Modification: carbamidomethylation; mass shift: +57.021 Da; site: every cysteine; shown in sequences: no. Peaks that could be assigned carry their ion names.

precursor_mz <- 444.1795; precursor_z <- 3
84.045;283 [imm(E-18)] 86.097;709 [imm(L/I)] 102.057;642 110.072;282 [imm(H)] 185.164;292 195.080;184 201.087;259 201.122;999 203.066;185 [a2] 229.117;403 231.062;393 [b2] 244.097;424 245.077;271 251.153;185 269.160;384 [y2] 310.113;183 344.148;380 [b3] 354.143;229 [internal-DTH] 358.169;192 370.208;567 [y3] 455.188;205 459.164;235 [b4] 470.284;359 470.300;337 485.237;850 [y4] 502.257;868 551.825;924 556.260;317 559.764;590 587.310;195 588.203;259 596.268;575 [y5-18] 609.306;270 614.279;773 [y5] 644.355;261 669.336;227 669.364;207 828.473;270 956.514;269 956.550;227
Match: DDLDEEEDTHL (99%)
Modified residues: none
Molecular formula: C53H79N13O27
Calculated monoisotopic mass: 1329.5208 Da
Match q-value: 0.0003
Source protein: Podocalyxin (PODXL, O00592)
Location: 548-558
Species: Homo sapiens
Precursor neutral mass: 1329.517 Da
Order not fixed by the main ion series: H10-L11

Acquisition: Biological source: Homo sapiens. Tryptic peptides from 4 µg cell lysate, injected onto 2 m monolithic silica C18 capillary column (100 µm i.d.), 8 h gradient at 500 nL/min, TripleTOF 5600. Sample details: material: induced pluripotent stem cells; strain: 32R1-P32. Protein cleavage by trypsin. Mass spectrometer: TripleTOF 5600.